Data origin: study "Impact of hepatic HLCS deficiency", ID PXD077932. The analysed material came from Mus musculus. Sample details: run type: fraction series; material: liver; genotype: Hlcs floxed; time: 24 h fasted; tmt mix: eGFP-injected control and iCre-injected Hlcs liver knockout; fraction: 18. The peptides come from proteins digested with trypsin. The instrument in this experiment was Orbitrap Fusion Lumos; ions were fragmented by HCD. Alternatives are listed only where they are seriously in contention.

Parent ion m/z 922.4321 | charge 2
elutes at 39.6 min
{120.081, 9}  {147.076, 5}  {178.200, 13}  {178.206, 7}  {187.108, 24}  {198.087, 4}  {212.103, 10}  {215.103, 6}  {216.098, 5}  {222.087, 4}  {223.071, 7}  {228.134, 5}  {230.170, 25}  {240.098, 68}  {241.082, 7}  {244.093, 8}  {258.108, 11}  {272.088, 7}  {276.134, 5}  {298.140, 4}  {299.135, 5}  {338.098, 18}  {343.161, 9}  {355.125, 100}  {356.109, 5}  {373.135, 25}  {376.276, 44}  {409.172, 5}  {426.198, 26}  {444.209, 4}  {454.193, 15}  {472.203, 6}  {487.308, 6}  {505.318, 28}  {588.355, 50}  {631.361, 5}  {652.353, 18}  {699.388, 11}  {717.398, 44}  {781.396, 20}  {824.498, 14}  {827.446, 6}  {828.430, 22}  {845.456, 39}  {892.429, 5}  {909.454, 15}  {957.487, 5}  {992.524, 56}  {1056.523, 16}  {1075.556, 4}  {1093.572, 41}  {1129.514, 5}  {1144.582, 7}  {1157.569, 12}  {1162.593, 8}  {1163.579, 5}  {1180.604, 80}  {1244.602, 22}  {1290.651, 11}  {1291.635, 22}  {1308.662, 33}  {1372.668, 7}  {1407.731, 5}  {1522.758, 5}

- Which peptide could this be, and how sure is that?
  #1 EQDVQSTFQEM(ox)EK(tmt), 99%

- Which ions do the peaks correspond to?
  376.276 -> y1, 505.318 -> y2, 652.353 -> y3, 781.396 -> y4, 909.454 -> y5, 1056.523 -> y6, 1157.569 -> y7, 1244.602 -> y8, 1372.668 -> y9, 258.108 -> b2, 373.135 -> b3, 472.203 -> b4, 487.308 -> y2-H2O, 588.355 -> y3-CH4SO, 717.398 -> y4-CH4SO, 845.456 -> y5-CH4SO, 892.429 -> y5-NH3, 992.524 -> y6-CH4SO, 1093.572 -> y7-CH4SO, 1180.604 -> y8-CH4SO, 1308.662 -> y9-CH4SO, 1407.731 -> y10-CH4SO, 1522.758 -> y11-CH4SO, 240.098 -> b2-H2O, 241.082 -> b2-NH3, 355.125 -> b3-H2O, 356.109 -> b3-NH3, 454.193 -> b4-H2O, 444.209 -> a4, 343.161 -> internal QDV, 120.081 -> imm. F, 230.170 -> cleaved tag

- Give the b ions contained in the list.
  b2, b3 and b4.